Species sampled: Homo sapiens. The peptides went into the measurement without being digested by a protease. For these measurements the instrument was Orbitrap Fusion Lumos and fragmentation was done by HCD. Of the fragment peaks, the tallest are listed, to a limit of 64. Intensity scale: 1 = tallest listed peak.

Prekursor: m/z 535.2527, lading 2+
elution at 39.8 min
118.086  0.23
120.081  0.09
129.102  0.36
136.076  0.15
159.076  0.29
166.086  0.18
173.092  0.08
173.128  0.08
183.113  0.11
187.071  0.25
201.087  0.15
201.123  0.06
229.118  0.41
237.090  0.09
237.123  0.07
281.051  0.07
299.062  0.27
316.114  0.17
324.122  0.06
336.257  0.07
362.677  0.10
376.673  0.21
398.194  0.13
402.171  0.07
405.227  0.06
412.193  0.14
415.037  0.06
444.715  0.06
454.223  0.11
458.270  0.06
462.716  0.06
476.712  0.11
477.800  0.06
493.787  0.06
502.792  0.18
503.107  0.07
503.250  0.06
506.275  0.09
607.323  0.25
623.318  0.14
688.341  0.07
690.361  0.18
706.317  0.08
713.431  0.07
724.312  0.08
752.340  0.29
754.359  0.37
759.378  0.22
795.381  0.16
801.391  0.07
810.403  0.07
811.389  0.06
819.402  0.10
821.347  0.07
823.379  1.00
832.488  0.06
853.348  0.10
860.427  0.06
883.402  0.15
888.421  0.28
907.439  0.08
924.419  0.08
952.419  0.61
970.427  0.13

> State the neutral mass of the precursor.
Mass (neutral) 1068.491 Da, computed as (m/z − 1.00728) × 2.

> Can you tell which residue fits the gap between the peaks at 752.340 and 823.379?
Subtraction gives 71.039, which matches the residue mass of alanine (A) (71.037).

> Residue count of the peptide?
Residues: 9.

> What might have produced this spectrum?
VM(+15.99)DRYAAEV
Certainty: 98%
Runners-up: none in contention

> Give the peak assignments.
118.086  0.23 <y1>
120.081  0.09 <?>
129.102  0.36 <?>
136.076  0.15 <imm(Y)>
159.076  0.29 <?>
166.086  0.18 <?>
173.092  0.08 <?>
173.128  0.08 <?>
183.113  0.11 <b2-64>
187.071  0.25 <?>
201.087  0.15 <?>
201.123  0.06 <?>
229.118  0.41 <y2-18>
237.090  0.09 <?>
237.123  0.07 <?>
281.051  0.07 <?>
299.062  0.27 <?>
316.114  0.17 <?>
324.122  0.06 <?>
336.257  0.07 <?>
362.677  0.10 <?>
376.673  0.21 <b6(2+)>
398.194  0.13 <?>
402.171  0.07 <?>
405.227  0.06 <?>
412.193  0.14 <b7(2+)>
415.037  0.06 <?>
444.715  0.06 <?>
454.223  0.11 <?>
458.270  0.06 <?>
462.716  0.06 <?>
476.712  0.11 <b8(2+)>
477.800  0.06 <?>
493.787  0.06 <?>
502.792  0.18 <?>
503.107  0.07 <?>
503.250  0.06 <?>
506.275  0.09 <?>
607.323  0.25 <?>
623.318  0.14 <?>
688.341  0.07 <b6-64>
690.361  0.18 <y6-18>
706.317  0.08 <?>
713.431  0.07 <?>
724.312  0.08 <?>
752.340  0.29 <b6>
754.359  0.37 <?>
759.378  0.22 <b7-64>
795.381  0.16 <a7>
801.391  0.07 <?>
810.403  0.07 <?>
811.389  0.06 <?>
819.402  0.10 <?>
821.347  0.07 <?>
823.379  1.00 <b7>
832.488  0.06 <?>
853.348  0.10 <?>
860.427  0.06 <?>
883.402  0.15 <?>
888.421  0.28 <b8-64>
907.439  0.08 <?>
924.419  0.08 <a8>
952.419  0.61 <b8>
970.427  0.13 <y8>
Likely also present: DAEM(+15.99)TTRMV [z=2] - b2 187.071, b3 316.114, y3 405.227, y4 506.275, y5 607.323, y6 754.359, b7 821.347, y7 883.402